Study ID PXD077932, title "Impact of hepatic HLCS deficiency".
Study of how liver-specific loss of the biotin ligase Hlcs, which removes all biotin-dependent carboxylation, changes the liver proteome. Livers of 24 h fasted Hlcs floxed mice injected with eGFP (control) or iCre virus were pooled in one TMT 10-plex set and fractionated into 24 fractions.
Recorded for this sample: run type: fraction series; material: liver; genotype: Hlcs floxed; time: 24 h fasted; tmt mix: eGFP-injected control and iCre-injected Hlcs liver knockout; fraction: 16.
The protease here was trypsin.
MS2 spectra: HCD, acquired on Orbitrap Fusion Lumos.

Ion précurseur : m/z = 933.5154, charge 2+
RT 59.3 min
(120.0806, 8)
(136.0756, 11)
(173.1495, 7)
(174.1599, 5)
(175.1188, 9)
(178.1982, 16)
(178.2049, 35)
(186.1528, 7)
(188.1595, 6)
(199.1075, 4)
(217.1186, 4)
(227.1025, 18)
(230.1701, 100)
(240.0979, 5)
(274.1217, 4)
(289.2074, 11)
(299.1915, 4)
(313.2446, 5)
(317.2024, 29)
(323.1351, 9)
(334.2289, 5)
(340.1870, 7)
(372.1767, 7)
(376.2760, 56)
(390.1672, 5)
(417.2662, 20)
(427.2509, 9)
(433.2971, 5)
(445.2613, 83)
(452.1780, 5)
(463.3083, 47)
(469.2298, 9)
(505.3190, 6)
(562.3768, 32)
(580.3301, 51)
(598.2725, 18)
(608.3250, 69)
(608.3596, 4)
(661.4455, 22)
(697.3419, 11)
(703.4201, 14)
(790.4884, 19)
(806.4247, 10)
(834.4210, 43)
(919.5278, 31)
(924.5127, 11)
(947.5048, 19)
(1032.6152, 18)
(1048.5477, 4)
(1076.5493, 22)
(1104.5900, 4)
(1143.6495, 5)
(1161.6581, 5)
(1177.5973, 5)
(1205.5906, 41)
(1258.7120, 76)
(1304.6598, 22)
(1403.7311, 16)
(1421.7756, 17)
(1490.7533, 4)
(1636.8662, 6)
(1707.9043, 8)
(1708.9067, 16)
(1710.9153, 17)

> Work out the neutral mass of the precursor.
The m/z less the proton mass (1.00728), all multiplied by 2, is 1865.016 Da.

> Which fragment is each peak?
136.0756 = imm. Y, 199.1075 = int. PE-CO, 227.1025 = int. PE, 230.1701 = tag ion, 289.2074 = a1, 317.2024 = b1, 340.1870 = int. PEI, 372.1767 = int. EIE, 376.2760 = y1, 390.1672 = int. YPE, 417.2662 = a2, 427.2509 = b2-H2O, 445.2613 = b2, 463.3083 = y2, 469.2298 = int. PEIE, 562.3768 = y3, 580.3301 = a3, 598.2725 = int. PEIEE, 608.3250 = b3, 661.4455 = y4, 697.3419 = int. PEIEEV, 790.4884 = y5, 806.4247 = a5, 834.4210 = b5, 919.5278 = y6, 924.5127 = p-H2O++, 947.5048 = b6, 1032.6152 = y7, 1048.5477 = a7, 1076.5493 = b7, 1143.6495 = y8-H2O, 1161.6581 = y8, 1177.5973 = a8, 1205.5906 = b8, 1258.7120 = y9, 1304.6598 = b9, 1403.7311 = b10, 1421.7756 = y10, 1490.7533 = b11

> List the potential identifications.
(tmt)-SQYPEIEEVVSK(tmt), very high

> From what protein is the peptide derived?
NADH dehydrogenase [ubiquinone] 1 alpha subcomplex assembly factor 4 (Ndufaf4, Q9D1H6), residues 45 to 56.